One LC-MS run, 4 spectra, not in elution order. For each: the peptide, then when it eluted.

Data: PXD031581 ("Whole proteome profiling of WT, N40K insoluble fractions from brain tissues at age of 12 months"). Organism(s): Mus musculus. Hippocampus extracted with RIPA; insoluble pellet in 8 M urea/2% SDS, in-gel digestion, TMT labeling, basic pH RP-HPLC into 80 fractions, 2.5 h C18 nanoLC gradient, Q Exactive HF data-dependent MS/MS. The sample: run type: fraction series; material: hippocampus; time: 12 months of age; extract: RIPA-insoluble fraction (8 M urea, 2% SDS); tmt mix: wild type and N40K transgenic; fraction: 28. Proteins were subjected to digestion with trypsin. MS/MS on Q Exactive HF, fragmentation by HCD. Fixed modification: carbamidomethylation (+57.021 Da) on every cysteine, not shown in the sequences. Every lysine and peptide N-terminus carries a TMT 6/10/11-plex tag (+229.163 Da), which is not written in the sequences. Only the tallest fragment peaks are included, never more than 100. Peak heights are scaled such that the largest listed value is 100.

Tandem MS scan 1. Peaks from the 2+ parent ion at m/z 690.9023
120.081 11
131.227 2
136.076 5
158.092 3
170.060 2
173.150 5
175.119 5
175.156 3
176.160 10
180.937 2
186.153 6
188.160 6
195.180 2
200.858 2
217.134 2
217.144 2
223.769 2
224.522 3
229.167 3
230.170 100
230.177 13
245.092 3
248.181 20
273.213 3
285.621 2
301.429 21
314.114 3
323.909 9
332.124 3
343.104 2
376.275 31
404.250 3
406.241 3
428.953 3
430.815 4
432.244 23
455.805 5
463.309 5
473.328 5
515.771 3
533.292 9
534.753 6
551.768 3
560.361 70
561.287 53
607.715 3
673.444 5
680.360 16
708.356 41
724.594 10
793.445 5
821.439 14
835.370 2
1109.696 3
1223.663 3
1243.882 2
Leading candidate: W[Oxidation]EFIPSK
Posterior probability: 0.90
Annotation:
y1: 376.275
y2: 463.309
y3: 560.361
y4: 673.444
b1: 432.244
b2: 561.287
b3: 708.356
b4: 821.439
a1: 404.250
a2: 533.292
a3: 680.360
a4: 793.445
immonium F: 120.081
whole tag: 230.170
RT: 83.0 min

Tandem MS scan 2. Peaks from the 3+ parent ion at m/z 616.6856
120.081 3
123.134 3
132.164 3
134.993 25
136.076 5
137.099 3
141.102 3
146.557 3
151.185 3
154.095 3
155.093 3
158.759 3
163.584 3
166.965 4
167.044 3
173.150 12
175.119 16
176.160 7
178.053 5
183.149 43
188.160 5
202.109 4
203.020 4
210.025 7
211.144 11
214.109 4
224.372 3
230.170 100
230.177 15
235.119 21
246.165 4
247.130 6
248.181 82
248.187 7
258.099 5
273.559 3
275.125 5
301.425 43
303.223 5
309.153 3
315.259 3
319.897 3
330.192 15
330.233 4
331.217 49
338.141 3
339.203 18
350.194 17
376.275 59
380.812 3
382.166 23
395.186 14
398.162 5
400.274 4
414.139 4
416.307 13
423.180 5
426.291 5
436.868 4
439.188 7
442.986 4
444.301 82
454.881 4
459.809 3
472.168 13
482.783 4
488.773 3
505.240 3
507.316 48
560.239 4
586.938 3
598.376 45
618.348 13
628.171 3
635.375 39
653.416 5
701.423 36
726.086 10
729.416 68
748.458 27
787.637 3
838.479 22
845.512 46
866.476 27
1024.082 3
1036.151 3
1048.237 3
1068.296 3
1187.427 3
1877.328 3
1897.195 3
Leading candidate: TLPGMHHPIQMK
Posterior probability: 0.99
Annotation:
y1: 376.275
y2: 507.316
y3: 635.375
y4: 748.458
y5: 845.512
b1: 331.217
b2: 444.301
b4: 598.376
b5: 729.416
b6: 866.476
y3-NH3: 618.348
b2-H2O: 426.291
a1: 303.223
a2: 416.307
a5: 701.423
a6: 838.479
internal LP-CO: 183.149
internal LP: 211.144
internal HP: 235.119
internal HH-CO: 247.130
internal HH: 275.125
internal PIQ: 339.203
internal PGMH: 423.180
internal PGMHH: 560.239
whole tag: 230.170
RT: 43.1 min

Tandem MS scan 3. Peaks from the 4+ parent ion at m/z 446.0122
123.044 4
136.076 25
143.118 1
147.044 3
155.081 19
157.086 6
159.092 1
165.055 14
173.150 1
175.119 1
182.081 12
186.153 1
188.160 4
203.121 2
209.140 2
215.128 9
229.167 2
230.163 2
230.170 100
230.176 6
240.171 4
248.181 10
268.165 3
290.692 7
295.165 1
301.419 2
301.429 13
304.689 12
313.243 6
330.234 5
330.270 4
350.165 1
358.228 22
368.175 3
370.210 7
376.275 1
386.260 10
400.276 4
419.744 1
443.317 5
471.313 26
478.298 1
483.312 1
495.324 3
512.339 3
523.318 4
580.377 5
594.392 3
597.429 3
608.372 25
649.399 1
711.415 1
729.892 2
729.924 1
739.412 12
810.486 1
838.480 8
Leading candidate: QIHMVHKPGLY
Posterior probability: 0.99
Annotation:
y1: 182.081
y2: 295.165
b1: 358.228
b2: 471.313
b3: 608.372
b3^2: 304.689
b4: 739.412
b4^2: 370.210
b5: 838.480
b5^2: 419.744
a1: 330.234
a2: 443.317
a3: 580.377
a4: 711.415
a5: 810.486
internal PGL: 268.165
internal HMV: 368.175
internal KPG: 512.339
internal VHK: 594.392
internal HKPG: 649.399
immonium Y: 136.076
whole tag: 230.170
RT: 44.4 min

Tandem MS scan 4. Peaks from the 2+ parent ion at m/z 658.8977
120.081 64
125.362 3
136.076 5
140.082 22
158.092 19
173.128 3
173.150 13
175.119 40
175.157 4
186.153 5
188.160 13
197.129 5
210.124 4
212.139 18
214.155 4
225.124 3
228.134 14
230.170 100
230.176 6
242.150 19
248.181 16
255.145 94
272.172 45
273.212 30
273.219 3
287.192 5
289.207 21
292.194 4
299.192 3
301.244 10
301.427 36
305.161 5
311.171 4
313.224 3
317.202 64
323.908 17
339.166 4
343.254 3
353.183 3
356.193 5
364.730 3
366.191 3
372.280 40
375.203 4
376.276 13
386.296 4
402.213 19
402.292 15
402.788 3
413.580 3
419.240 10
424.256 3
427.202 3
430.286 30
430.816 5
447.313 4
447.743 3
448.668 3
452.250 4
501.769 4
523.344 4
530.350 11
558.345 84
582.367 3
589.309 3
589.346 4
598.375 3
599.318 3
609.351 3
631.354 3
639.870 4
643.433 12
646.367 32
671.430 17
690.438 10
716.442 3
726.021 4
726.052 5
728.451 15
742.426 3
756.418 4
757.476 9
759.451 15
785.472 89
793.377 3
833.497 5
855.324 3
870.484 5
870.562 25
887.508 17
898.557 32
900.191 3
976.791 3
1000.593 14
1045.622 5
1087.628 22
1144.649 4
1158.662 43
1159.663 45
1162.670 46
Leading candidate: SIQIGGLFPR
Posterior probability: 0.99
Annotation:
y1: 175.119
y2: 272.172
y3: 419.240
y5: 589.346
y6: 646.367
y7: 759.451
y8: 887.508
y9: 1000.593
b1: 317.202
b2: 430.286
b3: 558.345
b4: 671.430
b5: 728.451
b6: 785.472
b7: 898.557
b8: 1045.622
y1-NH3: 158.092
y2-NH3: 255.145
y3-NH3: 402.213
y7-NH3: 742.426
y8-NH3: 870.484
a1: 289.207
a2: 402.292
a3: 530.350
a4: 643.433
a6: 757.476
a7: 870.562
internal IQ-CO: 214.155
internal IGG: 228.134
internal IQ: 242.150
internal QIGG: 356.193
internal GGLF: 375.203
immonium F: 120.081
whole tag: 230.170
RT: 86.4 min